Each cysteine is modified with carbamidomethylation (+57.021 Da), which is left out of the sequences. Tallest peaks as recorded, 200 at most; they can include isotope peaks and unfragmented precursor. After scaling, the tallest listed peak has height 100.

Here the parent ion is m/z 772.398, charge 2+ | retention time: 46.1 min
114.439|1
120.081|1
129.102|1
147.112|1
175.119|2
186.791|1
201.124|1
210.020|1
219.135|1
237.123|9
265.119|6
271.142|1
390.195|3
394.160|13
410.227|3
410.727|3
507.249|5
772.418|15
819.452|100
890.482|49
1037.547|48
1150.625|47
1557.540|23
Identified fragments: [(175.119, "y1 +R"), (819.452, "y8"), (410.227, "y8^2+"), (890.482, "y9 +A"), (1037.547, "y10 +F"), (1150.625, "y11 +I"), (265.119, "b2 +TY"), (394.160, "b3 +E"), (507.249, "b4 +I"), (237.123, "a2"), (120.081, "imm(F)"), (410.727, "y8^2+ M+1")]
Top candidate: TYEIFAPFKGTGGR
ID confidence: probable, 90%
Mods: none; Elemental formula: C72H106N18O20; Monoisotopic mass: 1542.7831 Da; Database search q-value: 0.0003; Neutral mass: 1542.781 Da; Residues whose order the peaks leave open: T1-Y2, P7-G13

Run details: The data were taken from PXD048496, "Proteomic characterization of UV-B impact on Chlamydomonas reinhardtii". Derived from Chlamydomonas reinhardtii. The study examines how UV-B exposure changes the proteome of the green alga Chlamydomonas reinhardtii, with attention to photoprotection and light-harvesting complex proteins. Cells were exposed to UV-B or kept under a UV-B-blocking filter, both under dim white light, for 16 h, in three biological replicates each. Sample conditions: material: cells, membrane-enriched pellet; treatment: control (UV-B blocked); time: 16 h; medium: High Salt Medium. Digested with trypsin. The mass spectrometer was Q Exactive HF.